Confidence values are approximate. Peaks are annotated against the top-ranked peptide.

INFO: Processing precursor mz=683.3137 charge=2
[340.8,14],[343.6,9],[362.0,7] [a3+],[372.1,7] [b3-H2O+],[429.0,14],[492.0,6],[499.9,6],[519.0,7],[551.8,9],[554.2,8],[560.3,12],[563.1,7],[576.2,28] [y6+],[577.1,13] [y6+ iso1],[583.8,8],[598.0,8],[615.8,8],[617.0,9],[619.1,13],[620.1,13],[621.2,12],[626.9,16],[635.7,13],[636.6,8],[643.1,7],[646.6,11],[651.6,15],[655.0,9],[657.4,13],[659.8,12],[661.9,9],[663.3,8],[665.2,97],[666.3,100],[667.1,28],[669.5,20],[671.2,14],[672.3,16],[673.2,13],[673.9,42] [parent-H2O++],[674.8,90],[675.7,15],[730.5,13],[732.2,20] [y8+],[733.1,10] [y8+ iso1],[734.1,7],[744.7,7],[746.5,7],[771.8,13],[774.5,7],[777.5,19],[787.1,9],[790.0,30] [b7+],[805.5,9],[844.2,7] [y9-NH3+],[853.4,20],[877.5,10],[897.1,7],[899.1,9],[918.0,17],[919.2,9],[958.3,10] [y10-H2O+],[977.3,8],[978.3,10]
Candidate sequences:
1) EIM(+15.99)DEGVSEAAAK | 90%
Mods: oxidation on M3; Calculated mass: 1364.6130 Da; Error: -0.1 ppm; Share of listed intensity explained: 17%; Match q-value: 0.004; Taxon: Ceratopteris richardii; Precursor neutral mass: 1364.613 Da; Order not shown by the fragments: E1-E5, G6-V7, S8-K13

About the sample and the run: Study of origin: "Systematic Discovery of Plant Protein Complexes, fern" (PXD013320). The biological source of the sample is Ceratopteris richardii. Sample conditions: run type: fraction series; material: frond extract; extract: native extract, size exclusion chromatography. The proteins had been digested by trypsin. Measurements were performed with Orbitrap Fusion as the instrument. Low-resolution MS/MS; allow 0.5 m/z on fragment masses.